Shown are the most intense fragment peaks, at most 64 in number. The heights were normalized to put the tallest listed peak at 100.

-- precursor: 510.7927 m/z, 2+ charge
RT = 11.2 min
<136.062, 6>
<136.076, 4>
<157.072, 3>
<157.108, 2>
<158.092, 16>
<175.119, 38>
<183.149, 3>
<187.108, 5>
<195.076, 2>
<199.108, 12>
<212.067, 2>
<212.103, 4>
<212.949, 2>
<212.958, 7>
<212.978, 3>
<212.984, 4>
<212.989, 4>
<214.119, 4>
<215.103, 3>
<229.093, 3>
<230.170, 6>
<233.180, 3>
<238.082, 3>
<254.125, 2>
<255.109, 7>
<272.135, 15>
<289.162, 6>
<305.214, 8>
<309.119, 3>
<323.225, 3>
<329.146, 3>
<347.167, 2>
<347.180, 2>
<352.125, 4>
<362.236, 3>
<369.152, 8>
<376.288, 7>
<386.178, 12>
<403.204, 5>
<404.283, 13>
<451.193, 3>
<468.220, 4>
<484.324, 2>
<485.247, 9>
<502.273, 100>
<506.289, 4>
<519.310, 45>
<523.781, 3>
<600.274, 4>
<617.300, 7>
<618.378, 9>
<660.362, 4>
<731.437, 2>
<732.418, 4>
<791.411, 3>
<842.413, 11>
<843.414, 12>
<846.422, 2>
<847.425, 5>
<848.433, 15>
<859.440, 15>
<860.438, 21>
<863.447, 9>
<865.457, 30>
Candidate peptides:
  [+304.2071]-VDVGNGR [speculative, 35%]
  [+304.2071]-VDVNGGR [speculative, 35%]
  [+304.2071]-VDVGGNR [speculative, 20%]
These differ by one swap of neighbours.
Observed mass: 1019.571 Da
Explained peaks (best match): 157.108 (y1-H2O); 158.092 (y1-NH3); 175.119 (y1); 187.108 (DV-CO internal); 215.103 (DV internal); 229.093 (GNG internal); 305.214 (cleaved tag); 376.288 (a1); 386.178 (y4-NH3); 403.204 (y4); 404.283 (b1); 485.247 (y5-NH3); 502.273 (y5); 519.310 (b2); 600.274 (y6-NH3); 617.300 (y6); 618.378 (b3)

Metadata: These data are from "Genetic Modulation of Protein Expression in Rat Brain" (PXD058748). Organism of origin: Rattus norvegicus. Conditions of this sample: material: whole brain. Digestion was done with trypsin. The instrument in this experiment was Orbitrap Fusion; ions were fragmented by HCD.